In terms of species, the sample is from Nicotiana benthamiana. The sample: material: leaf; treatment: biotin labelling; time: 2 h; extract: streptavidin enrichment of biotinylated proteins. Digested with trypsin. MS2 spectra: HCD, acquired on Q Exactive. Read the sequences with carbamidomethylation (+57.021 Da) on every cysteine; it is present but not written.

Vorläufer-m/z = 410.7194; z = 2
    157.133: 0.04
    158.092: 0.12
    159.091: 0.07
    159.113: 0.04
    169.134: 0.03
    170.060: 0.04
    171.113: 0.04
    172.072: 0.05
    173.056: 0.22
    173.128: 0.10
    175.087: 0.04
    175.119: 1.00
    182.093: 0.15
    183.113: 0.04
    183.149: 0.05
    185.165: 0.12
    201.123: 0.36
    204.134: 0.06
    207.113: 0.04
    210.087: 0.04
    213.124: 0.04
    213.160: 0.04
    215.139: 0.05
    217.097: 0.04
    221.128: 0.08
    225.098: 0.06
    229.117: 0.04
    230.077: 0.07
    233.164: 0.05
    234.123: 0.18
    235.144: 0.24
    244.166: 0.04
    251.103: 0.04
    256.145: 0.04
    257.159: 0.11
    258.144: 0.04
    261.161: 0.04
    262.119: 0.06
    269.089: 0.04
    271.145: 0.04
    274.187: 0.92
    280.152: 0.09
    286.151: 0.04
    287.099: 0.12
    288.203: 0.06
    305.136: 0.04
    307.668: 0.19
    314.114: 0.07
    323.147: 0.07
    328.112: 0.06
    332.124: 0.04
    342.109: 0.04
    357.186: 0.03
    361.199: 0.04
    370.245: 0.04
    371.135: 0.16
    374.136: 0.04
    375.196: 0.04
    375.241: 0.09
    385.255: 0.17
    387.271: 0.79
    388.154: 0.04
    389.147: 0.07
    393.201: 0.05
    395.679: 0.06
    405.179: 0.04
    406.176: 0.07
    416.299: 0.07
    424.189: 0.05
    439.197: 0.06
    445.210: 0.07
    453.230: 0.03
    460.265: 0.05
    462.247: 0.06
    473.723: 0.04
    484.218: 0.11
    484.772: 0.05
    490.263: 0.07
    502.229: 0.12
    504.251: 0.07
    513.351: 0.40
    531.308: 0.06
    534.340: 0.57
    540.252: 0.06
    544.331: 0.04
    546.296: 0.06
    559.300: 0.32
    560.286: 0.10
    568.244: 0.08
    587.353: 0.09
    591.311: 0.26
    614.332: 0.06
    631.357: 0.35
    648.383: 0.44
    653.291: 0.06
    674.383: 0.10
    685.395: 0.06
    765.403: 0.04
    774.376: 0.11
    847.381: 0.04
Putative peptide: GDNFLVR - secure, 99%
Modifications: none | Formula: C36H57N11O11 | Monoisotopic mass: 819.4239 Da | Bonds covered: 5 of 6 | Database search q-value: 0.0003 | Measured neutral mass: 819.424 Da | Residues whose order the peaks leave open: G1-D2
Fragment assignments: y1 at 175.119, y2 at 274.187, y3 at 387.271, y4 at 534.340, y5 at 648.383, b2 at 173.056, b3 at 287.099, y1-NH3 at 158.092, y2-NH3 at 257.159, y3-NH3 at 370.245, y5-NH3 at 631.357, b3-H2O at 269.089, internal LV-CO at 185.165, internal LV at 213.160, internal DN at 230.077, internal FL-CO at 233.164, internal NF-CO at 234.123, internal FL at 261.161, internal NF at 262.119